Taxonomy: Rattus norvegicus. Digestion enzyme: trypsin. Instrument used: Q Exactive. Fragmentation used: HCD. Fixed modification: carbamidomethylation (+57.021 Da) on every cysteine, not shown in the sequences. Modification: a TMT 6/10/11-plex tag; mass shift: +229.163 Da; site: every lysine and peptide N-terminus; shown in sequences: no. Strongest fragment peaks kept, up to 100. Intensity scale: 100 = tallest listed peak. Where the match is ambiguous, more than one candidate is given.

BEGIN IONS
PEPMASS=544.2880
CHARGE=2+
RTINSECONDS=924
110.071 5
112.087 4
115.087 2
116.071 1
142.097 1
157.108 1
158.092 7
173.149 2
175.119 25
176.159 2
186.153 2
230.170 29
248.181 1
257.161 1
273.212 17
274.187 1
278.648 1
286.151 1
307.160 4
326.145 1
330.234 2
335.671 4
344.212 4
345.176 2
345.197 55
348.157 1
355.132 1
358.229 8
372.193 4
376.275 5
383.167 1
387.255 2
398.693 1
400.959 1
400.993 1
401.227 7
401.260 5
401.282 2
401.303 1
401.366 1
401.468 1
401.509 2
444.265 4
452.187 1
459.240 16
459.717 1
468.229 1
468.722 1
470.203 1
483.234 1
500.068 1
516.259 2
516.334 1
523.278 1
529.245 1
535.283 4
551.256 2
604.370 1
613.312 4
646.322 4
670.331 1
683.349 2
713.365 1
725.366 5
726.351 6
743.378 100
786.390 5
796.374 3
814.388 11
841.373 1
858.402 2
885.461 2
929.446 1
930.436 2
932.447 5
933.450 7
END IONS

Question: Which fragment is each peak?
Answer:
112.09 imm. R-NH3
157.11 y1-H2O
158.09 y1-NH3
175.12 y1
230.17 cleaved tag
257.16 y2-NH3
274.19 y2
286.15 y7-H2O++
326.15 internal PGGGG
345.20 b1
372.19 y9++
383.17 internal PGGGGG
535.28 p-H2O++
613.31 b5
646.32 y8
670.33 b6
725.37 y9-H2O
726.35 y9-NH3
743.38 y9
786.39 a8
796.37 b8-H2O
814.39 b8

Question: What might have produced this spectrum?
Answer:
  DPGGGGGSVR [0.98]